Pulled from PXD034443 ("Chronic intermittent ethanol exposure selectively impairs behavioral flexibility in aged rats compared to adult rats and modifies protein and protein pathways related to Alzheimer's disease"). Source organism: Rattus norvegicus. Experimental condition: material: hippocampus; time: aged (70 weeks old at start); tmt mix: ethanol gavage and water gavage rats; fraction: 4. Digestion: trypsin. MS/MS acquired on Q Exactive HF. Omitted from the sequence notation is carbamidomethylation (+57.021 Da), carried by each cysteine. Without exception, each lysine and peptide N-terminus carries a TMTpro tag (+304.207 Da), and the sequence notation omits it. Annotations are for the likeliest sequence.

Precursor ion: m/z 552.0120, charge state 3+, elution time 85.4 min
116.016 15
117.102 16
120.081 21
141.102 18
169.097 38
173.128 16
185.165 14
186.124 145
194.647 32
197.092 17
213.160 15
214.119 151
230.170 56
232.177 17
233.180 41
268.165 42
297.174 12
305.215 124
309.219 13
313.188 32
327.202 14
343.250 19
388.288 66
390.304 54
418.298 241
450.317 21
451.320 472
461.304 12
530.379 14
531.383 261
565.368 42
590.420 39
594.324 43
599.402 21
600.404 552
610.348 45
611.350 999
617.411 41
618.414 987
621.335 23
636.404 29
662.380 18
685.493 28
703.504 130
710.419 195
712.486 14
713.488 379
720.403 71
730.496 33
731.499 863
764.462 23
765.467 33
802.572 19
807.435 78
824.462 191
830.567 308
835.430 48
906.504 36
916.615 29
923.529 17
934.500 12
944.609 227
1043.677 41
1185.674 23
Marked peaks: 185.17 [int(IV-28)] | 186.12 [int(VN-28)] | 213.16 [int(IV)] | 214.12 [int(VN)] | 305.22 [cleaved tag] | 313.19 [int(VNV)] | 327.20 [int(IVN)] | 390.30 [a1] | 418.30 [b1] | 451.32 [y1] | 531.38 [b2] | 590.42 [a3] | 594.32 [y2-17] | 600.40 [b3-18] | 611.35 [y2] | 618.41 [b3] | 703.50 [a4] | 710.42 [y3] | 713.49 [b4-18] | 731.50 [b4] | 802.57 [a5] | 807.44 [y4-17] | 824.46 [y4] | 830.57 [b5] | 906.50 [y5-17] | 916.62 [a6] | 923.53 [y5] | 944.61 [b6] | 1043.68 [b7]
Interpretation: LLSIVNVCK
Chance of being right: 99%
Other candidates: none in contention
Matched intensity: 87%
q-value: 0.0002
Source protein: Exocyst complex component 1 (Exoc1, A0A8I5ZLJ5)
Residues: 20-28
Organism: Rattus norvegicus
Observed mass: 1653.014 Da